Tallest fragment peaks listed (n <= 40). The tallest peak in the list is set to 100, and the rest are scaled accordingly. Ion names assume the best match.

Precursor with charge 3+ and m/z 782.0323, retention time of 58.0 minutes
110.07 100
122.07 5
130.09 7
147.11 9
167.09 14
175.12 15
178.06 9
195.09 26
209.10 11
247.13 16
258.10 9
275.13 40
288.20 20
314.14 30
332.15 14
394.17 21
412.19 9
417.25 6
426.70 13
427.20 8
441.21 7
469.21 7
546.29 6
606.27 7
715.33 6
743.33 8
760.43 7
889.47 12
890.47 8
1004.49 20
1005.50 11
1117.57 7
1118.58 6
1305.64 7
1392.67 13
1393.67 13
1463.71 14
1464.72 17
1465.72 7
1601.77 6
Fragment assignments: -
Top candidate: not identified
Observed mass: 2343.075 Da

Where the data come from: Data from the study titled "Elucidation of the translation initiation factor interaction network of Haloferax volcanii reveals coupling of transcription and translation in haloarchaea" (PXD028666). The sample under study is from Haloferax volcanii. Experimental condition: material: cytoplasmic extract, nickel affinity eluate; extract: His6-tag co-affinity isolation, tryptic digest. Protease used: trypsin. Instrument used: LTQ Orbitrap Velos. Fragmentation used: HCD. Fragment tolerance: 0.5 m/z.